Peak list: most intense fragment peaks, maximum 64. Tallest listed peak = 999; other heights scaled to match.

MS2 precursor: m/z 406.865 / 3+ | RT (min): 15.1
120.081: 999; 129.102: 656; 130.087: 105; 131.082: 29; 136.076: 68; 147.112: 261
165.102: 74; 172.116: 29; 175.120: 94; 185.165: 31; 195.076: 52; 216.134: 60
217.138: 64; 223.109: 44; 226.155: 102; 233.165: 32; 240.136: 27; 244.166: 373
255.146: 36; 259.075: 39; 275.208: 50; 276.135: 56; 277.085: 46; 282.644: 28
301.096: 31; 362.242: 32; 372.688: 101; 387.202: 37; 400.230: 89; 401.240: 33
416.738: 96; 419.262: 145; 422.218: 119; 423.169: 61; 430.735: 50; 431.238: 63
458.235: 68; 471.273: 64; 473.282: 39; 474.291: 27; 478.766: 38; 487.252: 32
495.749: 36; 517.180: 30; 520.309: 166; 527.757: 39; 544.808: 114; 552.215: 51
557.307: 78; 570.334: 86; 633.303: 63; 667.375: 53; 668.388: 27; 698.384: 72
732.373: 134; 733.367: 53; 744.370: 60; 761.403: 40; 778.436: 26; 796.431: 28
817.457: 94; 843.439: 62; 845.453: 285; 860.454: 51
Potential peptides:
#1 FQM(ox)EFTGSKK (confidence 99%)
Modifications: oxidation on M3; Formula: C54H83N13O17S; Calculated mass: 1217.5751 Da; Share of listed intensity explained: 44%; Bonds covered: 8 of 9; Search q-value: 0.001; Measured neutral mass: 1217.573 Da; Order not shown by the fragments: F1-Q2
Peak assignments: 120.081 is F immonium, 129.102 is y1-H2O, 147.112 is y1, 520.309 is y5, 419.262 is y4, 130.087 is y1-NH3, 423.169 is b3, 276.135 is b2, 667.375 is y6, 552.215 is b4, 275.208 is y2, 527.757 is y9-NH3^2, 362.242 is y3, 796.431 is y7

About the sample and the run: Protease for the digest: trypsin. The mass spectrometer used for acquisition was Q Exactive HF.